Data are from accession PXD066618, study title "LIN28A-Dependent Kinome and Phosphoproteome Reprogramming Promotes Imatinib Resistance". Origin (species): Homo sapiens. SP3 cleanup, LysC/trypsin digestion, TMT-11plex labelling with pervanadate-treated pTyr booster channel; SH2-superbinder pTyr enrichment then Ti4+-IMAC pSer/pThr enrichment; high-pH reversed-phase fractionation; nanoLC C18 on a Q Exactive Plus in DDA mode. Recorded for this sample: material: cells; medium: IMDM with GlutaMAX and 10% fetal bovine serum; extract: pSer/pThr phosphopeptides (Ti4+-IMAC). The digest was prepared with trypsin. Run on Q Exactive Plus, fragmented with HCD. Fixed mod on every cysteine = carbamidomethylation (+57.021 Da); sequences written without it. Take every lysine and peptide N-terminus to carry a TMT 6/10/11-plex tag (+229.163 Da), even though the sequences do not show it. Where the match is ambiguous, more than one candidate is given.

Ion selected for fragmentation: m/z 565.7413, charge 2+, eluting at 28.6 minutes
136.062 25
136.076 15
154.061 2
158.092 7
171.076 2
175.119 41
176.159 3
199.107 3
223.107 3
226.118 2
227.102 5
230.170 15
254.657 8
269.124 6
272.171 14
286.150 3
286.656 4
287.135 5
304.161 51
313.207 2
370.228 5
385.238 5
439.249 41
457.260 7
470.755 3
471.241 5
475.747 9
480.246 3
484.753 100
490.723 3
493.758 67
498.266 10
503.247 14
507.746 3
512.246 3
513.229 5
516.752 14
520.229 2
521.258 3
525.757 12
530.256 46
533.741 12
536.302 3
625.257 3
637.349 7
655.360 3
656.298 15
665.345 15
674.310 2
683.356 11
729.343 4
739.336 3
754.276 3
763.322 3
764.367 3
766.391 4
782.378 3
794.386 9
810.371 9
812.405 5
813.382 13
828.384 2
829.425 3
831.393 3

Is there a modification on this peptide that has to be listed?
Yes. Reportable: oxidation on M1 and phosphorylation on S3.

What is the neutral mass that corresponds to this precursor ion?
(m/z − 1.00728) × 2 = 1129.468 Da.

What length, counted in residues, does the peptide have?
7 residues in total.

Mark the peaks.
304.161 is y2, 530.256 is y4, 175.119 is y1, 230.170 is cleaved tag, 656.298 is y6-H3PO4, 503.247 is b3-H3PO4, 516.752 is parent-H3PO4++, 533.741 is parent-CH4SO++, 158.092 is y1-NH3, 370.228 is b2-CH4SO, 513.229 is y4-NH3, 287.135 is y2-NH3, 729.343 is b5-H3PO4, 763.322 is b5-CH4SO, 286.150 is y2-H2O, 754.276 is y6, 512.246 is y4-H2O

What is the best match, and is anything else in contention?
M[Oxidation]GS[Phospho]PEER [0.99]

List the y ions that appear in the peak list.
y1, y2, y4 and y6.

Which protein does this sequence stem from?
Rab3 GTPase-activating protein catalytic subunit (RAB3GAP1, Q15042), residues 917 to 923.

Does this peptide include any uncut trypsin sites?
It has none.